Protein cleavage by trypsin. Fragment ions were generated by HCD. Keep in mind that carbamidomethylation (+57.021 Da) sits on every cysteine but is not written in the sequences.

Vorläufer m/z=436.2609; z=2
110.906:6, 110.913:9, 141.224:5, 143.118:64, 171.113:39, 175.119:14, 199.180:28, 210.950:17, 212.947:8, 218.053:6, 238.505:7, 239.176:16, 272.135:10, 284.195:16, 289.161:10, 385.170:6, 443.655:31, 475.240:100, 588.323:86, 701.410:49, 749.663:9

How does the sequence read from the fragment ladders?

Precursor m/z 436.2609, charge 2+, neutral mass 870.507 Da.

y ions, from the C-terminus, starting at water plus a proton (19.018):
y1 175.119: +156.101 = R
y2 289.161: +114.042 = N
y3 475.240: +186.079 = W
y4 588.323: +113.083 = L/I
y5 701.410: +113.087 = L/I
Whole peptide (MH+) minus the last y ion: 170.10 = a gap that may be A + V, or G + L/I (this step gives no order)

b series from the N-terminal end, starting value H+ (1.007):
b2 171.113: +170.106 = a gap that may be A + V, or G + L/I (this step gives no order)
b3 284.195: +113.082 = L/I

Partial sequence: [170.106]LLWNR. L = Leu or Ile.

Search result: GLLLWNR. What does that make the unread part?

170.106: GL, 170.106 by calculation
The peptide's calculated mass is 870.508 Da.

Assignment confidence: 0.99
Assigned peaks: [(475.240, "y3"), (588.323, "y4"), (143.118, "a2"), (701.410, "y5"), (171.113, "b2"), (284.195, "b3"), (175.119, "y1"), (272.135, "y2-NH3"), (289.161, "y2")]